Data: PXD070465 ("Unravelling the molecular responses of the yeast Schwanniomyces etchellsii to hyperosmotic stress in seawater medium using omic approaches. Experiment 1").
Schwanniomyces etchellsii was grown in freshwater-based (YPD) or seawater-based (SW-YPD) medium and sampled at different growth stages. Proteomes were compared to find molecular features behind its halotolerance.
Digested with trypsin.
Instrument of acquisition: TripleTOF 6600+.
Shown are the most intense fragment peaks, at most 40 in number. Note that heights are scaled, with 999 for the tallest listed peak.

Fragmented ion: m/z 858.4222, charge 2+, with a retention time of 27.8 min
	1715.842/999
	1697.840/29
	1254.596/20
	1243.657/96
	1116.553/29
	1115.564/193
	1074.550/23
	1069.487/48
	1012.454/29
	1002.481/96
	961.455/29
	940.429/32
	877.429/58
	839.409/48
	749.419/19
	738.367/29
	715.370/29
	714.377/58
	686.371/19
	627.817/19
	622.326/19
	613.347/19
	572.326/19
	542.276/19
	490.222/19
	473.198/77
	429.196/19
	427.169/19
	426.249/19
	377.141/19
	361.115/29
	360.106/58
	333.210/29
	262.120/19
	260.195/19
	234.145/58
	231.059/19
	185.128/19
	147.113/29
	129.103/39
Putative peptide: [Acetyl]-SDDLKLYTFEEVSK
Chance of being right: 99%
PTMs: acetylation on the N-terminus; Elemental formula: C77H118N16O28; Theoretical neutral mass: 1714.8301 Da; Matched intensity: 76%; Backbone bonds with an ion: 10 of 13; Residues the ladder does not order: S1-D3, F9-E10
Interpreted peaks:
147.113	y1
234.145	y2
333.210	y3
738.367	y6
839.409	y7
1002.481	y8
1115.564	y9
1243.657	y10
622.326	y10^2
360.106	b3
714.377	b6
877.429	b7
1254.596	b10
129.103	y1-H2O
961.455	b8-NH3
686.371	a6
1715.842	p